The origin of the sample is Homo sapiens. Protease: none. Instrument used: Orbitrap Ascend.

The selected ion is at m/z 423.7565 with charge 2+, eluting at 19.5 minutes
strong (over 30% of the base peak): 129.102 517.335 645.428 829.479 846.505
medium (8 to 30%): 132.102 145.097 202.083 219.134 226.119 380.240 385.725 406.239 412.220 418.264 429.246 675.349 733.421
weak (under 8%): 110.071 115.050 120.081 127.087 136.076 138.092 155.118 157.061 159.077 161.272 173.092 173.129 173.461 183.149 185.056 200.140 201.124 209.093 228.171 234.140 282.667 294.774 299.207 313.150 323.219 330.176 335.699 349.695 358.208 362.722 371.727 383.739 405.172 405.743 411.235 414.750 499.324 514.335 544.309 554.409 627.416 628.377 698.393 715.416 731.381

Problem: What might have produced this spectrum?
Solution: SNKVKASL
Match confidence: 0.99
Could also be: none found

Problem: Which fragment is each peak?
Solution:
132.102  y1
185.056  b2-NH3
201.124  y2-H2O
202.083  b2
219.134  y2
299.207  int. VKA
313.150  b3-NH3
323.219  y6^2
330.176  b3
349.695  b7-NH3^2
358.208  b7^2
371.727  y7-NH3^2
380.240  y7^2
411.235  b4-H2O
412.220  b4-NH3
414.750  p-H2O^2
418.264  y4
429.246  b4
499.324  y5-H2O
517.335  y5
627.416  y6-H2O
628.377  b6
645.428  y6
715.416  b7
846.505  p

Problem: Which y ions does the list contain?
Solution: y1, y2, y4, y5, y6 and y7.

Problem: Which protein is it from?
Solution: Alpha-methylacyl-CoA racemase (AMACR, Q9UHK6), residues 375 to 382.

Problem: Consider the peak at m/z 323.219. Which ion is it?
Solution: The peak at m/z 323.219 is y6^2: the last 6 residues (KVKASL), charge 2+.

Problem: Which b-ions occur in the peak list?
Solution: b2, b3, b4, b6 and b7.